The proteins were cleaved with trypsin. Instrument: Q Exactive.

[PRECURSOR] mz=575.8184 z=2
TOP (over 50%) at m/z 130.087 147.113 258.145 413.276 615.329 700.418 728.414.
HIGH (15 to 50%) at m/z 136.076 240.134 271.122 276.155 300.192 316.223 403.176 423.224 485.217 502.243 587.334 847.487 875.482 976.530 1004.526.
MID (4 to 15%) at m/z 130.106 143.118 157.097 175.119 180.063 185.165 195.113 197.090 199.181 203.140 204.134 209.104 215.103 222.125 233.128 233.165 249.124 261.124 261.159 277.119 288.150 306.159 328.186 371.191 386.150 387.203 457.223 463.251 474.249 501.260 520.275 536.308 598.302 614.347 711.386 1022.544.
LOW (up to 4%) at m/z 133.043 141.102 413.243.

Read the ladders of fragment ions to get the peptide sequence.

A neutral mass of 1149.622 Da follows from the precursor at m/z 575.8184 with charge 2+.

y ions: C-terminus first, starting mass water plus a proton (19.018):
y1 147.113: +128.095 = K
y2 276.155: +129.042 = E
y3 423.224: +147.069 = F
y4 536.308: +113.084 = L/I
The whole peptide (MH+) lies 614.32 above the last y ion, matching a gap, left open

The b ions, taken from the N-terminus, build up from a proton (1.007):
b2 288.150: +287.143 = a gap, perhaps M + R, or T + W
b3 403.176: +115.026 = D
b4 502.243: +99.067 = V
b5 615.329: +113.086 = L/I
b6 728.414: +113.085 = L/I
b7 875.482: +147.068 = F
b8 1004.526: +129.044 = E
MH+ less water exceeds the last b ion by 128.09, corresponding to K

Together the steps give [287.143]DVLLFEK, with each open stretch written as its mass. I and L are not distinguished.

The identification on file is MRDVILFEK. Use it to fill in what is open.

287.143 Da is MR, whose residues add up to 287.142.
Total: 1149.622 Da calculated, 1149.622 Da from the precursor.

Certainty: near certain, 99%
Annotation: 728.414 -> b6, 130.087 -> y1-NH3, 615.329 -> b5, 147.113 -> y1, 258.145 -> y2-H2O, 700.418 -> a6, 847.487 -> a7, 875.482 -> b7, 976.530 -> a8, 502.243 -> b4, 276.155 -> y2, 587.334 -> a5, 403.176 -> b3, 1004.526 -> b8, 423.224 -> y3, 485.217 -> b4-NH3, 271.122 -> b2-NH3, 277.119 -> internal-FE, 249.124 -> internal-FE-CO, 386.150 -> b3-NH3, 233.165 -> internal-LF-CO, 261.159 -> internal-LF, 288.150 -> b2, 598.302 -> b5-NH3, 536.308 -> y4, 474.249 -> a4, 328.186 -> internal-DVI, 711.386 -> b6-NH3, 215.103 -> internal-DV